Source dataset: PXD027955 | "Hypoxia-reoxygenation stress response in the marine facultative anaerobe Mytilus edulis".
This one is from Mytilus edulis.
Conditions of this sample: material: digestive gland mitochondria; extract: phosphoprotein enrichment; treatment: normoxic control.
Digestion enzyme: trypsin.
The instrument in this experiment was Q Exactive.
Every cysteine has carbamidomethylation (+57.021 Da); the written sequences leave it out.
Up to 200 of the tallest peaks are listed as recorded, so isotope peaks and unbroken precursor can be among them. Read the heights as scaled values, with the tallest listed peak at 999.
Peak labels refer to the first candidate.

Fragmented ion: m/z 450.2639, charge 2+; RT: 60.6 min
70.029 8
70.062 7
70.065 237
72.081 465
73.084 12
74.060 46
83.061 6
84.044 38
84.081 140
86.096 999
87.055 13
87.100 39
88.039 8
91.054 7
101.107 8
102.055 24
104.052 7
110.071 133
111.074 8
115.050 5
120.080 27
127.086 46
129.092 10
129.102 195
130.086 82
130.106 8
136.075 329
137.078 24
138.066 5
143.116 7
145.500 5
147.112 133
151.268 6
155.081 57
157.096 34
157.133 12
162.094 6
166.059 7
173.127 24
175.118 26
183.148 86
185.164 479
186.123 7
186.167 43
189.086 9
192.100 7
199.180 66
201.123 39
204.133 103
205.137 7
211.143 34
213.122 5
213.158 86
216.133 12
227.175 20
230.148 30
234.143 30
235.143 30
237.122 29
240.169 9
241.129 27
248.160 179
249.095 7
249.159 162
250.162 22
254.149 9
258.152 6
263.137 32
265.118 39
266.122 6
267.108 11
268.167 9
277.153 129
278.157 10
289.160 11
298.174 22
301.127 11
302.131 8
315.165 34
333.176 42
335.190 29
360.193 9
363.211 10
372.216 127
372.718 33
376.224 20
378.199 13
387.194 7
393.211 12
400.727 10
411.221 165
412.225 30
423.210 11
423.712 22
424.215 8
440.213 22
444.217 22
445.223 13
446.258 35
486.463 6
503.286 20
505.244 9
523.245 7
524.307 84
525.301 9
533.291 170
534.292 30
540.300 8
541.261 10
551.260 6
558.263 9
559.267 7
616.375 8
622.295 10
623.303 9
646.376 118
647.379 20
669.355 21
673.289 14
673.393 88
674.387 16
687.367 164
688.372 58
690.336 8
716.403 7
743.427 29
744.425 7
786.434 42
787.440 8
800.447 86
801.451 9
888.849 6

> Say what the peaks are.
70.065: immonium P, 72.081: immonium V, 73.084: immonium V isotope, 84.044: immonium E-H2O, 84.081: immonium K-NH3, 86.096: immonium L/I, 87.100: immonium L/I isotope, 101.107: immonium K, 102.055: immonium E, 127.086: int(GP-CO), 129.102: a2, 130.086: y1-NH3, 130.106: a2 isotope, 147.112: y1, 155.081: int(GP), 157.096: b2, 173.127: int(LS-CO), 183.148: int(PL-CO), 186.123: y2-H2O, 201.123: int(LS), 204.133: y2, 205.137: y2 isotope, 211.143: int(PL), 254.149: b3, 268.167: int(GPL), 298.174: int(PLS), 315.165: y3-H2O, 333.176: y3, 363.211: y7-H2O^2, 372.216: y7^2, 372.718: y7^2 isotope, 400.727: y8^2, 446.258: y4, 533.291: y5, 534.292: y5 isotope, 540.300: int(PLSLE), 646.376: y6, 647.379: y6 isotope, 743.427: y7, 744.425: y7 isotope, 800.447: y8, 801.451: y8 isotope

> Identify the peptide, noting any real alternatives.
VGPLSLEGK, very strong, 99%
Probable co-eluting peptide: TREGNDLYHEMITSK (4+, m/z 449.22): 234.143: y2, 335.190: y3, 387.194: b3, 444.217: b4, 558.263: b5, 673.289: b6